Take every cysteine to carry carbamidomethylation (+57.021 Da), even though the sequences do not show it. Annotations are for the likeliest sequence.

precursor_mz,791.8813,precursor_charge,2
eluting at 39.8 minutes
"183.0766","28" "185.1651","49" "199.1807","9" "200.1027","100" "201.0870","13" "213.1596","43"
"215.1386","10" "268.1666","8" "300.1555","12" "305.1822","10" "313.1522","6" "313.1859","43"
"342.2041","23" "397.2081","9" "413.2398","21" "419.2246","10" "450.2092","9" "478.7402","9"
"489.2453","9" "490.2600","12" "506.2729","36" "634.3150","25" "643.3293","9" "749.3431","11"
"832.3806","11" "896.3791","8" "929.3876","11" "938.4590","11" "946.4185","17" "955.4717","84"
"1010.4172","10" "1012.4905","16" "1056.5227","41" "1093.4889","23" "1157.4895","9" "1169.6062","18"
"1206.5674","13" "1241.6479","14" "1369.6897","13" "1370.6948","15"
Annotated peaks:
y3 305.1822
y4 419.2246
y5 490.2600
y7 634.3150
y8 749.3431
y9 896.3791
y10 1010.4172
y11 1157.4895
b2 200.1027
b3 313.1859
b10 1093.4889
y9-CH4SO 832.3806
y10-CH4SO 946.4185
y12-CH4SO 1206.5674
b2-NH3 183.0766
Leading candidate: AQLLFNM(ox)DGSANSAK
Reliability: high
Mods: oxidation on M7
Formula: C66H107N19O24S
Bonds covered: 10 of 14
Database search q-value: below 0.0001
Precursor neutral mass: 1581.748 Da
Order taken from the database: A1-Q2, G9-S10, S13-K15

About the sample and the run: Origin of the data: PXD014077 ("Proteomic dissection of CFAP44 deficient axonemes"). The sample material stems from Leishmania mexicana MHOM/GT/2001/U1103. Sample details: strain: MHOM/GT/2001/U1103 Cas9 T7; material: flagellar skeletons (axonemes) of promastigotes; genotype: parental (Cas9 T7); extract: detergent- and salt-insoluble flagellar skeleton fraction. Proteins were digested with trypsin. The peptide ions were fragmented by HCD; the mass spectrometer was Q Exactive.